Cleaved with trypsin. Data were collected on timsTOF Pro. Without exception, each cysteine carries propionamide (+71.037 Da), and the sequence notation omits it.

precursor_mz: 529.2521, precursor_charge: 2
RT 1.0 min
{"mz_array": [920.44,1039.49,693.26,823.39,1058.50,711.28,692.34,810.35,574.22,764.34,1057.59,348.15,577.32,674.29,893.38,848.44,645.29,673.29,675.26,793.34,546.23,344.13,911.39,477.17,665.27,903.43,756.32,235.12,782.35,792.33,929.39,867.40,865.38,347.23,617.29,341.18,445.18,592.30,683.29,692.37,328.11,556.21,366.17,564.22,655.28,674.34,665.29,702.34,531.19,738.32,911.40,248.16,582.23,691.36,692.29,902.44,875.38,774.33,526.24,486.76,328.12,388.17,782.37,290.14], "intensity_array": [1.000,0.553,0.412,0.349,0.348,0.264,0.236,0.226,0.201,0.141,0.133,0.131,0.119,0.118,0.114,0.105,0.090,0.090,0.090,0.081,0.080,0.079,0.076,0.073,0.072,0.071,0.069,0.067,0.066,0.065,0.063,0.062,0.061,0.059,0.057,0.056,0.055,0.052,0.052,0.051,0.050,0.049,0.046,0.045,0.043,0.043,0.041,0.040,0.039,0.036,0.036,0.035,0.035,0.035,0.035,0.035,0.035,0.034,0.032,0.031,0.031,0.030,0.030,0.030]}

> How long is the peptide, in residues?
9 residues in total.

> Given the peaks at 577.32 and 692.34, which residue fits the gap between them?
The gap is 115.02, which matches aspartate (D), residue mass 115.03.

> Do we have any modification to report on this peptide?
None.

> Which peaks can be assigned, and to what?
b2+ = 235.12, y2+ = 248.16, int(PMD) = 344.13, y3+ = 347.23, b3-H2O+ = 348.15, int(PMDT) = 445.18, int(MDTE) = 477.17, b5-H2O+ = 564.22, int(PMDTE) = 574.22, y5+ = 577.32, b5+ = 582.23, int(PMDTEV) = 673.29, y6-H2O+ = 674.34, y6+ = 692.34, b6-H2O+ = 693.26, b6+ = 711.28, a7+ = 782.35, b7-H2O+ = 792.33, b7+ = 810.35, y7+ = 823.39, b8-H2O+ = 893.38, y8-H2O+ = 902.44, b8+ = 911.39, y8+ = 920.44

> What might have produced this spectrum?
HPMDTEVTK (confidence 99%)